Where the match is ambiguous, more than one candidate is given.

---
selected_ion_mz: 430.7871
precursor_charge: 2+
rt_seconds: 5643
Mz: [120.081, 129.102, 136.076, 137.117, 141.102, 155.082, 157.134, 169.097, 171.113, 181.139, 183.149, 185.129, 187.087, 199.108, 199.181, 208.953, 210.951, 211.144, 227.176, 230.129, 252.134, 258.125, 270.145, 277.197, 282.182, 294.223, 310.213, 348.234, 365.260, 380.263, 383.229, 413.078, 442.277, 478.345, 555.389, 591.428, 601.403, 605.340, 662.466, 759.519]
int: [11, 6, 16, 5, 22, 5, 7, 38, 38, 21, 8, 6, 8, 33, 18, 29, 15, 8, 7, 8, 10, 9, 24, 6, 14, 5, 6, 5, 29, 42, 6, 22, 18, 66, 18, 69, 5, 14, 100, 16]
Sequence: TPALIALR(+6.02) [very high, 99%]
Mods: a heavy SILAC label on R8 | Backbone bonds with an ion: 7 of 7 | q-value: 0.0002 | Residues whose order the peaks leave open: none
Matched peaks: 141.10: internal-PA-CO, 157.13: internal-AL-CO, 169.10: internal-PA, 171.11: a2, 181.14: y1, 185.13: internal-AL, 199.11: b2, 199.18: internal-LI-CO, 227.18: internal-LI, 252.13: b3-H2O, 270.15: b3, 277.20: y2-NH3, 282.18: internal-PAL, 294.22: y2, 348.23: y3-NH3, 365.26: y3, 380.26: y7 2+, 383.23: b4, 478.35: y4, 591.43: y5, 662.47: y6, 759.52: y7

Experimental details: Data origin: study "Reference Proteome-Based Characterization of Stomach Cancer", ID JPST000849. Sample: Homo sapiens. Sample details: strain: MKN-45; material: cells; health: stomach cancer; fraction: fraction 7. Digestion: trypsin. For these measurements the instrument was Q Exactive and fragmentation was done by HCD.